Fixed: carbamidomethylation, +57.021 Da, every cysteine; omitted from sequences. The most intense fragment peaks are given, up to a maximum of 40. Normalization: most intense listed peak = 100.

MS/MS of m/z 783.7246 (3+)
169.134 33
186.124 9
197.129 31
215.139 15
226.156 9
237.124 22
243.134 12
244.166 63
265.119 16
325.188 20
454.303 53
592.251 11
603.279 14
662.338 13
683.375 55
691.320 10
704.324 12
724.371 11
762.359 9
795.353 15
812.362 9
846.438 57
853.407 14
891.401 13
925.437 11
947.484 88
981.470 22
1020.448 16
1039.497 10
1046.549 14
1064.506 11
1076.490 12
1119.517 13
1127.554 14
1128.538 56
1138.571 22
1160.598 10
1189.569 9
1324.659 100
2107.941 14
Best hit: YTPVQQGNMGLNVTYGGDPIPK
Confidence: 0.90
PTMs: none
Chemical formula: C104H161N27O33S
Mass error: +2.1 ppm
Explained intensity: 52%
From protein: Filamin-A isoform X1 (flna, A0A8M3AYA1)
Organism: Danio rerio
Precursor neutral mass: 2348.152 Da
Residues the ladder does not order: Y1-T2, P3-G10, G16-D18, P19-I20, P21-K22
Fragment ions: 947.484 = y9+, 244.166 = y2+, 846.438 = y8+, 683.375 = y7+, 454.303 = y4+, 169.134 = internal PV-CO, 197.129 = internal PV, 237.124 = a2+, 325.188 = internal PVQ, 265.119 = b2+, 1046.549 = y10+, 1076.490 = b10+, 1160.598 = y11+, 1189.569 = b11+, 226.156 = y2-H2O+

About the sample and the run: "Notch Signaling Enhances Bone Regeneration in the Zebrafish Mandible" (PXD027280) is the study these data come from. The sample was sourced from Danio rerio. Recorded for this sample: material: regenerating mandible tissue. Proteins were cut into peptides with trypsin. MS used: Q Exactive HF. Charge deconvolution was applied to those fragments whose charge was readable.